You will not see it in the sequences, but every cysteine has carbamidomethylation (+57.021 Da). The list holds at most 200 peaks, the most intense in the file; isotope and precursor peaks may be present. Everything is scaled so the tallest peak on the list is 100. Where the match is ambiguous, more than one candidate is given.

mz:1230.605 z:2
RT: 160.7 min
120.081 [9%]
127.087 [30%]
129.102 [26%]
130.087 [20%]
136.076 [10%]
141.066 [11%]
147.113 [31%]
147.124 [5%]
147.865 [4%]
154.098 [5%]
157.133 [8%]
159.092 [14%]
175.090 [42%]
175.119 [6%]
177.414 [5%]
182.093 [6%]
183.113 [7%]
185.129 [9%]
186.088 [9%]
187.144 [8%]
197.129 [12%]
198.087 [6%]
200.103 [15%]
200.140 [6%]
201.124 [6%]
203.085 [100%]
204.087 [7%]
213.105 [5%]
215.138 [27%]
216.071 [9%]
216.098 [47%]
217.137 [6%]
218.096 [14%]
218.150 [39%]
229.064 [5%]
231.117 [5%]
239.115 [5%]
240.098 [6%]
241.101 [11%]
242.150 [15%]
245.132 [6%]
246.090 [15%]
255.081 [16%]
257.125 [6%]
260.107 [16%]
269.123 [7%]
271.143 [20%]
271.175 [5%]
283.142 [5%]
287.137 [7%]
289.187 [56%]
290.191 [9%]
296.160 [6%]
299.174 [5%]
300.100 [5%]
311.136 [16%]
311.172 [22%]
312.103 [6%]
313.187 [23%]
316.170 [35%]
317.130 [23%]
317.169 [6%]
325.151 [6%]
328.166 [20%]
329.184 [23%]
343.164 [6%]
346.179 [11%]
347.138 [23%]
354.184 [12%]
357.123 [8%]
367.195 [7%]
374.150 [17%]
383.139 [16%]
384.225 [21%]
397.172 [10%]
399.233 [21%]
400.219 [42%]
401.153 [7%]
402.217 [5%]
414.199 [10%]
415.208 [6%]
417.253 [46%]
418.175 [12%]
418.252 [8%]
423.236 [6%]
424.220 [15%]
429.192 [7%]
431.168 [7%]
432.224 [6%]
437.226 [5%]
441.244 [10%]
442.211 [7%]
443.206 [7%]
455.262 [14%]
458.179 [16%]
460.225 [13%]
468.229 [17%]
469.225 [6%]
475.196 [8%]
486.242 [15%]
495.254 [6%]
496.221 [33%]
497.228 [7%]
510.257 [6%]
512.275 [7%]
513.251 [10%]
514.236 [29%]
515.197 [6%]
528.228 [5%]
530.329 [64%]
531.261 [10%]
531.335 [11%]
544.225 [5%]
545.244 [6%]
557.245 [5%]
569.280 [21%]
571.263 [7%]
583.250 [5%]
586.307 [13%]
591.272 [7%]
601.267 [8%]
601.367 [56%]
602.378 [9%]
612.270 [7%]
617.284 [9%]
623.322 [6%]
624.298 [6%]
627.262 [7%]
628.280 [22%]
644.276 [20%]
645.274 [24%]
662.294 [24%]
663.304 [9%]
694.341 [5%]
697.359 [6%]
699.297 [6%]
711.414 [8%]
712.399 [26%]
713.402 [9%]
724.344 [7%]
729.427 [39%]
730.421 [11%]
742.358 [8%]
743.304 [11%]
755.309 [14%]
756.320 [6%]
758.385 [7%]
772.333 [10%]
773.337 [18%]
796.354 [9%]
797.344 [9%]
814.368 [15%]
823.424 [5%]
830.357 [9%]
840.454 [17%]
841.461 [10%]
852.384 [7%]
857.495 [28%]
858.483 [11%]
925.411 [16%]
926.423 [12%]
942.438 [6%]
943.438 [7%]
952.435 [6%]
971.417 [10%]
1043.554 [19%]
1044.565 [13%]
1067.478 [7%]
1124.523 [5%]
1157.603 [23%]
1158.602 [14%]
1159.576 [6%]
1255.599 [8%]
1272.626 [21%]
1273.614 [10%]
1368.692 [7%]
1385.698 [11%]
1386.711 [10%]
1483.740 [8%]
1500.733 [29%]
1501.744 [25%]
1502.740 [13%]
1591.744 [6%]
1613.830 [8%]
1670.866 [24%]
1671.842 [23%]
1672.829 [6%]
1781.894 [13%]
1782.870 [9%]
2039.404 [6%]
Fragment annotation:
147.113  y1 +K
218.150  y2 +A
289.187  y3 +A
417.253  y4 +Q
530.329  y5 +L
601.367  y6 +A
729.427  y7 +Q
857.495  y8 +Q
1043.554  y9 +W
1157.603  y10 +N
1272.626  y11 +D
1385.698  y12 +L
1500.733  y13 +D
1613.830  y14 +I
1670.866  y15 +G
203.085  b2 +AM
316.170  b3 +L
531.261  b5 +TN
662.294  b6 +M
129.102  y1-H2O
130.087  y1-NH3
200.140  y2-H2O
201.124  y2-NH3
271.175  y3-H2O
399.233  y4-H2O
400.219  y4-NH3
712.399  y7-NH3
840.454  y8-NH3
1255.599  y11-NH3
1368.692  y12-NH3
1483.740  y13-NH3
742.358  y13-NH3 2+
1781.894  y16-NH3
513.251  b5-H2O
514.236  b5-NH3
645.274  b6-NH3
772.333  b7-H2O
773.337  b7-NH3
830.357  b8-NH3
942.438  b9-H2O
943.438  b9-NH3
175.090  a2
157.133  int. AL-CO
185.129  int. AL
186.088  int. QG
187.144  int. LT-CO
197.129  int. LT-H2O
198.087  int. TN-H2O
200.103  int. QA
215.138  int. LT
216.098  int. TN
217.137  int. ML-CO
218.096  int. NM-CO
242.150  int. LQ
245.132  int. ML
246.090  int. NM
257.125  int. QQ
260.107  int. MQ
299.174  int. QGI
311.172  int. LTN-H2O
313.187  int. QAL
317.130  int. MQG
328.166  int. MLT-H2O
329.184  int. LTN
343.164  int. LDN
346.179  int. MLT
347.138  int. TNM
374.150  int. NMQ
384.225  int. ALQA
414.199  int. QGID
429.192  int. NWQ
431.168  int. NMQG
441.244  int. QQAL
443.206  int. WQQ
460.225  int. MLTN
475.196  int. TNMQ
557.245  int. NWQQ
159.092  W immonium
204.087  b2 isotope
290.191  y3 isotope
418.252  y4 isotope
531.335  y5 isotope
713.402  y7-NH3 isotope
841.461  y8-NH3 isotope
1044.565  y9 isotope
1158.602  y10 isotope
1386.711  y12 isotope
1501.744  y13 isotope
1502.740  y13 2nd isotope
Rank 1: AMLTNMQGIDLDNWQQALQAAK (99%)
Chemical formula: C105H170N30O34S2
Theoretical neutral mass: 2459.1937 Da
Matched intensity: 64%
Taxon: Proteus mirabilis
Precursor neutral mass: 2459.195 Da
Residues the ladder does not order: A1-M2, T4-N5

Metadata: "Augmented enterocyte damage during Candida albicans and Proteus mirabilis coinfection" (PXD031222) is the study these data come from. The study covers Candida albicans and Proteus mirabilis HI4320. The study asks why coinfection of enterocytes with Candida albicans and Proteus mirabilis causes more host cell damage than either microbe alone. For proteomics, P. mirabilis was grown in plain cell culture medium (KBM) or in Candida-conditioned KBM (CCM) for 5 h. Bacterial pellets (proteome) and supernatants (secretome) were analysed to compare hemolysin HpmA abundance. The sample: strain: HI4320; medium: KBM cell culture medium; treatment: none (unconditioned medium); time: 5 h. Protease for the digest: trypsin. Recorded on Q Exactive HF.